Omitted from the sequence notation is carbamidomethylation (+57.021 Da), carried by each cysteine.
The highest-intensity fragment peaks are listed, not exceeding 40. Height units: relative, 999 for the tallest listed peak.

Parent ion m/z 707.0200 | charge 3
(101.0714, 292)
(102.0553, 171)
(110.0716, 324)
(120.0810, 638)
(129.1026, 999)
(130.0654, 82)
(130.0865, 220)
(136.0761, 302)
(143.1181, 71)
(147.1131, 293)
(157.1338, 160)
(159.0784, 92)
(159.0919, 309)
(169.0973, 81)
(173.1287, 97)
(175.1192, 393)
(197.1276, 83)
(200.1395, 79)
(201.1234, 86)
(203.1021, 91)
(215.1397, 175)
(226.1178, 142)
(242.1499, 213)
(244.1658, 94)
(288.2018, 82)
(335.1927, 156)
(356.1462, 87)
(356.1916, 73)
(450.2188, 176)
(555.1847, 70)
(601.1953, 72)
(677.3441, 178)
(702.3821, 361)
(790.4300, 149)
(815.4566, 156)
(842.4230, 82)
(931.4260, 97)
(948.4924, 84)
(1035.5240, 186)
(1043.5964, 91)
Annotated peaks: 147.1131 -> y1 | 335.1927 -> y3 | 450.2188 -> y4 | 677.3441 -> y6 | 790.4300 -> y7 | 948.4924 -> y9 | 1035.5240 -> y10 | 129.1026 -> y1-H2O | 130.0865 -> y1-NH3 | 159.0919 -> y3-H2O^2+ | 101.0714 -> Imm-Q | 102.0553 -> Imm-E
Call: GSGGEWKGPQVSSALNLDTSK selected as M+1
Assignment confidence: probable, 90%
Calculated monoisotopic mass: 2117.0389 Da | Bonds covered: 7 of 20 | Protein: Neuroblast differentiation-associated protein AHNAK (AHNAK, Q09666) | Position in protein: 5592-5612 | Protein's organism: Homo sapiens | Stretches of unproven order: G1-V11, S13-A14, N16-L17, T19-S20

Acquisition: Source species: Homo sapiens. Sample details: material: peripheral blood mononuclear cells; treatment: untreated control; extract: nuclear proteins; method: Q Exactive LC-MS/MS. Enzyme: trypsin. The technique used to fragment the peptides was HCD.